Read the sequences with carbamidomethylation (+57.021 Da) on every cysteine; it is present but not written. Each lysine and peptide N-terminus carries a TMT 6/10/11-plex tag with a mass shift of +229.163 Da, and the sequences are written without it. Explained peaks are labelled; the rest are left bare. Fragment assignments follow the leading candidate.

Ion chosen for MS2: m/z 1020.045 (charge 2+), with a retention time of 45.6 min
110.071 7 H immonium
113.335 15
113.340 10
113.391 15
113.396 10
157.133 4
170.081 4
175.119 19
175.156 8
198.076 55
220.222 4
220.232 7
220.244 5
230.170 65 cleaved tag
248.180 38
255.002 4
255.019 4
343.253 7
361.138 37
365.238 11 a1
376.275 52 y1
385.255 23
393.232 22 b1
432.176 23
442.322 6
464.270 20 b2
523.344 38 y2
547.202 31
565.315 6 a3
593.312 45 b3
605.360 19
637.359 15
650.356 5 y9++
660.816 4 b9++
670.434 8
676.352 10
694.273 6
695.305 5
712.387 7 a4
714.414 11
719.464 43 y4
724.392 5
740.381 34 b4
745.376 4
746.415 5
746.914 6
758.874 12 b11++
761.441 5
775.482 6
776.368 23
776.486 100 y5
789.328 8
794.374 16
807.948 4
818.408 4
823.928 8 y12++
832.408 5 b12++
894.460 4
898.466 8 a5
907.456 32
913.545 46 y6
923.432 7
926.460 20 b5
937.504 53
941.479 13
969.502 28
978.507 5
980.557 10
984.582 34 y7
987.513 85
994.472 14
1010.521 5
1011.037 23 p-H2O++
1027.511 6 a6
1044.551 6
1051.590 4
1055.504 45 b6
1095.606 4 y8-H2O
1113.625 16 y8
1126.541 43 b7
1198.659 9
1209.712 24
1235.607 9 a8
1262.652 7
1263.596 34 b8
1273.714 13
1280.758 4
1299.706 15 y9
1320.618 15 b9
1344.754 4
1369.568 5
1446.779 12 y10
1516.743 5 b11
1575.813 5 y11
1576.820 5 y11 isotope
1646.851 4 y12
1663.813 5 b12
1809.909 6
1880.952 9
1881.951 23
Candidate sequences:
* YAEFWEAHGPVFK 0.99
Modified residues: only the fixed ones; Monoisotopic mass: 2038.0718 Da; Bond coverage: 11 of 12; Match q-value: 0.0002; Protein: Chaperone protein HtpG (htpG, A0ABX6NKX9); Taxon: Oceanidesulfovibrio marinus

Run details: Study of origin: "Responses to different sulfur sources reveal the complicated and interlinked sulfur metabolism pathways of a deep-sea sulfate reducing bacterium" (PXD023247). The sample was prepared from Oceanidesulfovibrio marinus. Proteins were digested with trypsin. Fragment spectra were generated by HCD and measured on Q Exactive Plus.